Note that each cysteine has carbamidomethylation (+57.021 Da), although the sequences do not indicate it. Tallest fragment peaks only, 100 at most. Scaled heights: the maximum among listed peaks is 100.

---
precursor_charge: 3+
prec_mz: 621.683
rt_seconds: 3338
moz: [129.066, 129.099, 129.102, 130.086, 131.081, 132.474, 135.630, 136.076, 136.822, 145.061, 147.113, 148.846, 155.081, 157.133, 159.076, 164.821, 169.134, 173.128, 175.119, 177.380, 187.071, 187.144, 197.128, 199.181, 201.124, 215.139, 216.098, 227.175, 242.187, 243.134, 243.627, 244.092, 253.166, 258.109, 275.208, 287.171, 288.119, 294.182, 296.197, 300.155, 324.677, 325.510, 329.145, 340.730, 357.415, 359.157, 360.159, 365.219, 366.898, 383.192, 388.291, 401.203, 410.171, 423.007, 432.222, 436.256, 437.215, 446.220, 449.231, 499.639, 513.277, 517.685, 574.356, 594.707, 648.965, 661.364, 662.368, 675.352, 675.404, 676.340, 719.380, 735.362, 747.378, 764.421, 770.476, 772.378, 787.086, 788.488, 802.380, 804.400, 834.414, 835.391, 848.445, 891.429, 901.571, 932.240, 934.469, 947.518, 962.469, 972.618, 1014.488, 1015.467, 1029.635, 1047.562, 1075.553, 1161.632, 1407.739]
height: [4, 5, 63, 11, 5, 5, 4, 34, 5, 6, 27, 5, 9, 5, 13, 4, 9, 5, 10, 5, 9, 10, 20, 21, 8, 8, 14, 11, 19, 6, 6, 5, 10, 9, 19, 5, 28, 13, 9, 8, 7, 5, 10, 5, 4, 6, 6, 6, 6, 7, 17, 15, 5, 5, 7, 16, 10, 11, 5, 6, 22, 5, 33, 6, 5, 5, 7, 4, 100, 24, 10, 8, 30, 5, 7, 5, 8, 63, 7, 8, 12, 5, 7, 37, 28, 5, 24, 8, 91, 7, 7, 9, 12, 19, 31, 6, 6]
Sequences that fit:
1. IRQDYASGALLTGELKK | near certain, 99%
Chemical formula: C82H139N23O26
Calculated monoisotopic mass: 1862.0262 Da
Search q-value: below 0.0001
Neutral mass: 1862.027 Da
Stretches of unproven order: I1-D4, G13-E14
Matched peaks:
y6 675.404
b9 962.469
y7 788.488
y1-H2O 129.102
b8 891.429
imm(Y) 136.076
y5 574.356
b10 1075.553
b6 747.378
y8 901.571
int(TGE) 288.119
y1 147.113
b5 676.340
a9 934.469
b4 513.277
int(LL-CO) 199.181
int(LT-H2O) 197.128
a10 1047.562
int(LK) 242.187
y2 275.208
y3 388.291
int(LTGE) 401.203
b7 834.414
y10 1029.635
y1-NH3 130.086
int(LL) 227.175
b8++ 446.220
a6 719.380
b8-H2O++ 437.215
b2-NH3 253.166
int(LT-CO) 187.144
int(GE) 187.071
int(GEL) 300.155
int(LT) 215.139
y9 972.618
y7-H2O 770.476
int(SG) 145.061
int(EL) 243.134
int(QD) 244.092
int(GA) 129.066
Likely interfering peptide: TGGVYTPGAAFAK, 2+, precursor 620.32. Ions: b2 159.076, b3 216.098, y3 365.219, y4 436.256, y7 661.364

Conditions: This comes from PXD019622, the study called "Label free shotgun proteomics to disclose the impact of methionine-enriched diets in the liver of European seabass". The sample was obtained from Dicentrarchus labrax. Sample conditions: material: liver; time: 85 days of feeding. Protease for the digest: trypsin. The measurements were made on Q Exactive.